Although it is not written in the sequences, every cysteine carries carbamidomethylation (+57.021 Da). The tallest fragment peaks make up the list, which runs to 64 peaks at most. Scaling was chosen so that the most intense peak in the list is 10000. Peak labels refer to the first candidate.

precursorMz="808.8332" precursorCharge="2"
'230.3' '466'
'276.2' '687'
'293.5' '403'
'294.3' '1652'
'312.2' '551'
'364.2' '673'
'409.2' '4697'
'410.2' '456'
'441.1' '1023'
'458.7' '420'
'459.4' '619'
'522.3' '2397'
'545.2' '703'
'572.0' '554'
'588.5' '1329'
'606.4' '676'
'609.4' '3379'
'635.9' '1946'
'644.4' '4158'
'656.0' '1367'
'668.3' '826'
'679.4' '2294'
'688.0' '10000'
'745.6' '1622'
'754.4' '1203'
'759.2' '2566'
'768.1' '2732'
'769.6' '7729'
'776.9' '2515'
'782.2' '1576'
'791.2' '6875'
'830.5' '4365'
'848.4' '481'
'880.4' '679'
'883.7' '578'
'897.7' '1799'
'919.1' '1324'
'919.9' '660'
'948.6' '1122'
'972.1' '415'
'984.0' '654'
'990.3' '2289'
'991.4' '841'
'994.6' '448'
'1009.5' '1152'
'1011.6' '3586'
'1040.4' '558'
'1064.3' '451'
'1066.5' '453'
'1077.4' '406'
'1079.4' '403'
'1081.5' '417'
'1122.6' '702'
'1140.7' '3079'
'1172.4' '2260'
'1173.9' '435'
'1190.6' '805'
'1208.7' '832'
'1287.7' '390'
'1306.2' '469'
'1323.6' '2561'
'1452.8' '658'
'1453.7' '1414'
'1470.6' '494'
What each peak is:
* 688.0 = y11^2
* 769.6 = y6
* 409.2 = y3
* 830.5 = b7-H2O
* 644.4 = y10^2
* 1011.6 = y8
* 609.4 = y5
* 1140.7 = y9
* 1323.6 = b11
* 522.3 = y4
* 897.7 = y7
* 294.3 = y2
* 1453.7 = b12-NH3
* 588.5 = b5-H2O
* 1208.7 = b10
* 1190.6 = b10-H2O
* 1122.6 = y9-H2O
* 276.2 = y2-H2O
* 606.4 = b5
* 1452.8 = b12-H2O
* 459.4 = b4-H2O
* 312.2 = b3-H2O
* 1470.6 = b12
* 848.4 = b7
* 410.2 = y3 isotope
* 994.6 = y8-NH3
* 1287.7 = y10
What it could be:
* ELSM[Oxidation]ENQCSLDM[Oxidation]K: 99%
Monoisotopic mass: 1615.6528 Da; Mass error: -0.6 ppm; Share of listed intensity explained: 57%; Backbone bonds with an ion: 11 of 12; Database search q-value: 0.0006; Organism: Homo sapiens; Residues the ladder does not order: E1-L2

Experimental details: Organism(s): Homo sapiens. The digest was prepared with trypsin. Expect fragment mass errors of up to 0.5 m/z.